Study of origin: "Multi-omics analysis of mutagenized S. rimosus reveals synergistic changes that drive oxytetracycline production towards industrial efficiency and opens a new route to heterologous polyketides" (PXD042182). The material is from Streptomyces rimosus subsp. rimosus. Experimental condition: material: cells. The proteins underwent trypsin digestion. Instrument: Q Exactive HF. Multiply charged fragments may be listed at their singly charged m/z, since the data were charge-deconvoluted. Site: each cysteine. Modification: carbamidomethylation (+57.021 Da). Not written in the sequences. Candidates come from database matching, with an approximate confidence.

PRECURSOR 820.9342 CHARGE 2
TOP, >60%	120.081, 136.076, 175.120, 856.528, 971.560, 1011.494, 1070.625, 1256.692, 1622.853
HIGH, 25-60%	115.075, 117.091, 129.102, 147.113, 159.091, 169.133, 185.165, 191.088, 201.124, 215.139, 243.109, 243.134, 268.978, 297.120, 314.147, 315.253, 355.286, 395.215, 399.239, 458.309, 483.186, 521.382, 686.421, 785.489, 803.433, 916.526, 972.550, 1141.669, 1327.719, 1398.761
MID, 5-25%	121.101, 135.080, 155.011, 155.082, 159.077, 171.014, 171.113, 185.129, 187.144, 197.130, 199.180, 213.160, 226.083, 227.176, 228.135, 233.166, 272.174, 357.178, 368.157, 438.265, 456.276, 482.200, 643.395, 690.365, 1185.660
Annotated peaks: 175.12 y1; 458.31 y4; 686.42 y6; 785.49 y7; 856.53 y8; 971.56 y9; 1070.63 y10; 1141.67 y11; 1256.69 y12; 1327.72 y13; 1398.76 y14; 243.11 b2; 314.15 b3; 226.08 b2-NH3; 297.12 b3-NH3; 368.16 b4-NH3; 482.20 b5-H2O; 483.19 b5-NH3; 357.18 int(ADAV)
Ranking:
1. QNAADAVDAVLDAIVR, firm
PTMs: none; Precursor mass error: +0.5 ppm; Intensity explained: 37%; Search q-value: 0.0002; From protein: DNA-binding protein (SRIMR7_11350, A0ABY3YXR5); Residues: 18-33; Species: Streptomyces rimosus; Observed mass: 1639.854 Da